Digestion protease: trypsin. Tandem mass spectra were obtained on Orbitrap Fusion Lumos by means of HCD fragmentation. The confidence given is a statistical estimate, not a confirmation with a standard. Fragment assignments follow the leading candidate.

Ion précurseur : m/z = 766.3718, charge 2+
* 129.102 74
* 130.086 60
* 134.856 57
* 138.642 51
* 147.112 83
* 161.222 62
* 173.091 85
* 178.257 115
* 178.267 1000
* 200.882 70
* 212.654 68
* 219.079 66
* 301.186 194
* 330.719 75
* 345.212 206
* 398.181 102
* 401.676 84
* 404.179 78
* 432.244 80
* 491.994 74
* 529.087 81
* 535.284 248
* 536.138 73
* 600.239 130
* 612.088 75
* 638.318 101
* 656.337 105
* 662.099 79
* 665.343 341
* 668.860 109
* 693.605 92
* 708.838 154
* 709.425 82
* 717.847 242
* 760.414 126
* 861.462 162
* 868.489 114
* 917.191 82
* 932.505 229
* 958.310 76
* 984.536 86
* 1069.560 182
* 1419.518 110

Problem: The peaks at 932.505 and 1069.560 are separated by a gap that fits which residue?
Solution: The spacing comes out at 137.055. That corresponds to histidine (H), residue mass 137.059.

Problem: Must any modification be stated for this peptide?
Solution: Nope.

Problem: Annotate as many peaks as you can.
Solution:
- y1 +K, 147.11
- y3 +PT, 345.21
- y4 +S, 432.24
- y8, 760.41
- y9 +T, 861.46
- y10 +A, 932.51
- y11 +H, 1069.56
- y11++, 535.28
- y13++ +PY, 665.34
- b5, 600.24
- y1-H2O, 129.10
- y1-NH3, 130.09
- y13-H2O++, 656.34
- internal-PYH, 398.18

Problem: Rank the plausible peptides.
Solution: SDPYHATSGALSPTK
Confidence in the match: confident, 99%